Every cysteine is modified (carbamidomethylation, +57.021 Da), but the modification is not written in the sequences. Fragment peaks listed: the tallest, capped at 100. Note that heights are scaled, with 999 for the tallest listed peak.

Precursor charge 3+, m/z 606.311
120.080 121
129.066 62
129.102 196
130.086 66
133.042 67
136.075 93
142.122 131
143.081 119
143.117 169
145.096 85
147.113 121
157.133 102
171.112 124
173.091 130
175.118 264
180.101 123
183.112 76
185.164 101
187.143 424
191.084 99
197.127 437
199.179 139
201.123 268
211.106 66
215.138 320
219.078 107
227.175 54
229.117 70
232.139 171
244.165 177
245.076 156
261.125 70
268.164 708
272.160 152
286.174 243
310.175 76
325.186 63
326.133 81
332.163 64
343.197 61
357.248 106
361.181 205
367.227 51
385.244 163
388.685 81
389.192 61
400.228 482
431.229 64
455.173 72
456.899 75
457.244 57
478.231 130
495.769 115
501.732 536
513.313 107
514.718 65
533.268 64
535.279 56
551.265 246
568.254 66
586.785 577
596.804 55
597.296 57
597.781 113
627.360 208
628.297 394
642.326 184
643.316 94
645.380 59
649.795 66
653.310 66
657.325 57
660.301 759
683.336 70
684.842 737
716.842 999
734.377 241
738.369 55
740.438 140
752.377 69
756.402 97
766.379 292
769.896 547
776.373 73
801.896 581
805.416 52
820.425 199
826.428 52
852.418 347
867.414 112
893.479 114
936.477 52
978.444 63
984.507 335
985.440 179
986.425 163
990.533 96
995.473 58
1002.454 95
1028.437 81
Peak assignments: 143.117: int AV-CO | 145.096: int TA-CO | 171.112: int AV | 173.091: int TA | 175.118: y1 | 187.143: a2 | 191.084: int M(ox)A-CO | 197.127: b2-H2O | 215.138: b2 | 219.078: int M(ox)A | 232.139: y2 | 245.076: int DE | 261.125: int LM(ox) | 268.164: b3-H2O | 272.160: int TAV | 286.174: b3 | 332.163: int LM(ox)A | 357.248: a4 | 361.181: y3 | 385.244: b4 | 388.685: y7 2+ | 431.229: int AVLM(ox) | 501.732: y9 2+ | 551.265: y10 2+ | 586.785: y11 2+ | 660.301: y12 2+ | 684.842: y13-CH4SO 2+ | 716.842: y13 2+ | 734.377: y14-CH4SO 2+ | 766.379: y14 2+ | 769.896: y15-CH4SO 2+ | 801.896: y15 2+ | 820.425: y16-CH4SO 2+ | 852.418: y16 2+ | 1002.454: y9
Peptide: ITAVLM(ox)AVPEGSRDEGR (almost certain)
Monoisotopic mass: 1815.9149 Da | Intensity explained: 60% | Cleavages seen: 12 of 16 | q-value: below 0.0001 | Protein match: Replication protein A C-terminal domain-containing protein (rpa-2, Q95Y97) | Taxon: Caenorhabditis elegans | Neutral mass: 1815.911 Da | Order taken from the database: P9-E10, G11-D14

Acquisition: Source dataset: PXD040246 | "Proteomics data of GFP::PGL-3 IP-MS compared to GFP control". Sample origin: Caenorhabditis elegans. Experimental condition: material: embryos; treatment: heat stress (26 °C); extract: GFP-Trap immunoprecipitation. The digest was prepared with trypsin. Precursors were fragmented using HCD; instrument: Orbitrap Exploris 480.